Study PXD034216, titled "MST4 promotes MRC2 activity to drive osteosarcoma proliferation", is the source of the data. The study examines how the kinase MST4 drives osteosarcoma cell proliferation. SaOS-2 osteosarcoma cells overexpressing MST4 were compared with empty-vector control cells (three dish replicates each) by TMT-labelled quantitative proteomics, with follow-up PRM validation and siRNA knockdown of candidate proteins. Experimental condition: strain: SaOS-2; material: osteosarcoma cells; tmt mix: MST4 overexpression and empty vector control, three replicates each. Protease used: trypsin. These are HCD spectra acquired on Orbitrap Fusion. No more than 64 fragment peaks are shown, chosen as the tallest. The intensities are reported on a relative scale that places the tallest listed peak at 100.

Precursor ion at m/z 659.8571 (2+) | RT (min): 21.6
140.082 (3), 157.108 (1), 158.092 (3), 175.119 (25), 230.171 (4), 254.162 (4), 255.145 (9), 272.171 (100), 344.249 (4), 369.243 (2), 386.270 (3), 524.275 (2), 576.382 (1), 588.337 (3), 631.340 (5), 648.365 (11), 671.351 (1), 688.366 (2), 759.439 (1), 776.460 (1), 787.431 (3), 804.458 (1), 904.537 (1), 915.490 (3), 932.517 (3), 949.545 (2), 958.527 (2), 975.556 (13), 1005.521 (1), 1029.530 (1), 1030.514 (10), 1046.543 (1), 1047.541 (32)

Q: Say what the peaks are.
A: 175.119 [y1], 272.171 [y2], 671.351 [y6], 386.270 [b1], 648.365 [b3], 804.458 [b5], 932.517 [b6], 1047.541 [b7], 524.275 [b7²⁺], 157.108 [y1-H2O], 158.092 [y1-NH3], 254.162 [y2-H2O], 255.145 [y2-NH3], 631.340 [b3-NH3], 688.366 [b4-NH3], 787.431 [b5-NH3], 915.490 [b6-NH3], 1029.530 [b7-H2O], 1030.514 [b7-NH3], 776.460 [a5], 230.171 [cleaved tag]

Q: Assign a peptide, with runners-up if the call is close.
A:
1) [TMT6plex]-RFDGVQDPR, high, 99%

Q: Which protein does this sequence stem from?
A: Membrane-associated progesterone receptor component 1 (PGRMC1, O00264), residues 80 to 88.

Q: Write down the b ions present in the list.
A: b1, b3, b5, b6 and b7.

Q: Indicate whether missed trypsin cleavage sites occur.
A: Yes: after R1 (1 in all).